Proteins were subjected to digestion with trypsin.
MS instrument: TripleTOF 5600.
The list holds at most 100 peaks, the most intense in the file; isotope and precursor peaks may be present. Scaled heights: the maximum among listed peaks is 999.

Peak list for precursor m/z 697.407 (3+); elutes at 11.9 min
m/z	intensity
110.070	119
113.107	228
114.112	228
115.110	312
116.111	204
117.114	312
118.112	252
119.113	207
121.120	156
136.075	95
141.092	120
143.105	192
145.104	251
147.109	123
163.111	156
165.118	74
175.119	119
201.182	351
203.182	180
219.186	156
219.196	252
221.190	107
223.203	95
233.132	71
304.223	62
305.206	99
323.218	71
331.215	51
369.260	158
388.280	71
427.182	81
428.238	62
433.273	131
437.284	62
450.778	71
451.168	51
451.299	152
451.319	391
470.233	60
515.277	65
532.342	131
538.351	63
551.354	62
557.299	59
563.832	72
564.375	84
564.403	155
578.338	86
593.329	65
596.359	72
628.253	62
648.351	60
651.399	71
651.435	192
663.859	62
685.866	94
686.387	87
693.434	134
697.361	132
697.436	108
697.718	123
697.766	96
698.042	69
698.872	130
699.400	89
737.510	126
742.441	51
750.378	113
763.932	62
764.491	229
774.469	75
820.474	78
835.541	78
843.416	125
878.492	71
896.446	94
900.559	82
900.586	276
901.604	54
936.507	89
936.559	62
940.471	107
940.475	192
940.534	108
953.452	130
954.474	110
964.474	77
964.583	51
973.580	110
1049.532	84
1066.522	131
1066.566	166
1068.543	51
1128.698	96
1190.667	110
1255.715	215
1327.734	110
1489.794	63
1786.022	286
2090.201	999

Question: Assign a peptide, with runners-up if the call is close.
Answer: [iTRAQ8plex]-K[iTRAQ8plex]YPEEAAELK[iTRAQ8plex] [near certain, 99%]

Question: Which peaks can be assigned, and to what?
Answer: 451.319 y1, 564.403 y2, 693.434 y3, 764.491 y4, 1190.667 y8, 737.510 b1, 369.260 b1²⁺, 900.586 b2, 563.832 b4²⁺, 1255.715 b5, 699.400 b7²⁺, 763.932 b8²⁺, 820.474 b9²⁺, 136.075 Imm-Y, 113.107 tag reporter, 114.112 tag reporter, 115.110 tag reporter, 116.111 tag reporter, 117.114 tag reporter, 118.112 tag reporter, 119.113 tag reporter, 121.120 tag reporter

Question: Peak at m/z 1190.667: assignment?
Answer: m/z 1190.667 is identified as y8, representing the last 8 residues (PEEAAELK), charge 1+.

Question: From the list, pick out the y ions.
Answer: y1, y2, y3, y4 and y8.

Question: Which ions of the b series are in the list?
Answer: b1, b2, b4, b5, b7, b8 and b9.